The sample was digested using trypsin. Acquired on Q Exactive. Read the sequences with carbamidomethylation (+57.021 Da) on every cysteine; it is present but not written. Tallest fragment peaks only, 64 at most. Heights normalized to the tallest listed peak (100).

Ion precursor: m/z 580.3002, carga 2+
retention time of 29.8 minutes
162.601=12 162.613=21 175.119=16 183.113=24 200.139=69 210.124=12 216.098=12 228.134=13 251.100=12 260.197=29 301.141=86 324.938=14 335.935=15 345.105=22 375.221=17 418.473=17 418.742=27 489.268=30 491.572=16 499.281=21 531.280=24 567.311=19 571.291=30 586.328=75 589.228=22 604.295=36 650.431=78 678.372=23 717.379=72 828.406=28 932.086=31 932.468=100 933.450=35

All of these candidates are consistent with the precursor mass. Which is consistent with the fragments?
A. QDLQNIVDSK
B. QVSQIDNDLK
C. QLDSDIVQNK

Chosen: B (QVSQIDNDLK). Matching the b and y ions to the spectrum gives 0 for A, 7 for B and 0 for C.

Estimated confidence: high
Interpreted peaks: 200.139 is a2, 210.124 is b2-H2O, 216.098 is int(SQ), 228.134 is b2, 260.197 is y2, 345.105 is int(DND), 375.221 is y3, 489.268 is y4, 571.291 is parent-H2O++, 604.295 is y5, 717.379 is y6, 828.406 is y7-NH3, 932.468 is y8